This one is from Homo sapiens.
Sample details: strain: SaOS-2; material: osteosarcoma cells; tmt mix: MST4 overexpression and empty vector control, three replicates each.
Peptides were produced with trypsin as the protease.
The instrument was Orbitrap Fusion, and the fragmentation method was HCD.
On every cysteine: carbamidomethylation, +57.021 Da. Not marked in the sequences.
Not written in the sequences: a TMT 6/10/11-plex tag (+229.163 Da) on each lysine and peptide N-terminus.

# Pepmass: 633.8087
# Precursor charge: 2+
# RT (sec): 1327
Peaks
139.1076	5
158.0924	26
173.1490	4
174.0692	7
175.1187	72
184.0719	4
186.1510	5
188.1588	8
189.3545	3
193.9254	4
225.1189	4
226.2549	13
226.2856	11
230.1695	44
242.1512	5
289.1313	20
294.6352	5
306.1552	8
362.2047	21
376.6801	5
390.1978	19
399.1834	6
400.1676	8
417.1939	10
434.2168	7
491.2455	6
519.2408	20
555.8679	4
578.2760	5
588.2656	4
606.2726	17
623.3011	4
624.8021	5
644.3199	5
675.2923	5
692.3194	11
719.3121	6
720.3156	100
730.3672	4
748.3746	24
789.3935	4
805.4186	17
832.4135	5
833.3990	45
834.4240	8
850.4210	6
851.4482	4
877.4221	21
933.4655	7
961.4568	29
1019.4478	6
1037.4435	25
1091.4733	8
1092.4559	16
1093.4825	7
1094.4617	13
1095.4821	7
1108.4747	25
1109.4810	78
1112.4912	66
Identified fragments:
- y1-NH3, 158.0924
- y1, 175.1187
- whole tag, 230.1695
- internal LQ, 242.1512
- y2-NH3, 289.1313
- y2, 306.1552
- a1, 362.2047
- b1, 390.1978
- y3-NH3, 417.1939
- y3, 434.2168
- a2, 491.2455
- b2, 519.2408
- a3, 578.2760
- b3-H2O, 588.2656
- b3, 606.2726
- p-H2O++, 624.8021
- y5-NH3, 644.3199
- a4, 692.3194
- b4, 720.3156
- y6-H2O, 730.3672
- y6, 748.3746
- b5, 833.3990
- y7, 877.4221
- a6, 933.4655
- b6, 961.4568
Best match: CESNLQMR
How sure: almost certain, 99%
Molecular formula: C47[13C]4H88N15[15N]O17S2 | Matched intensity: 57% | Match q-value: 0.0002 | Precursor neutral mass: 1265.603 Da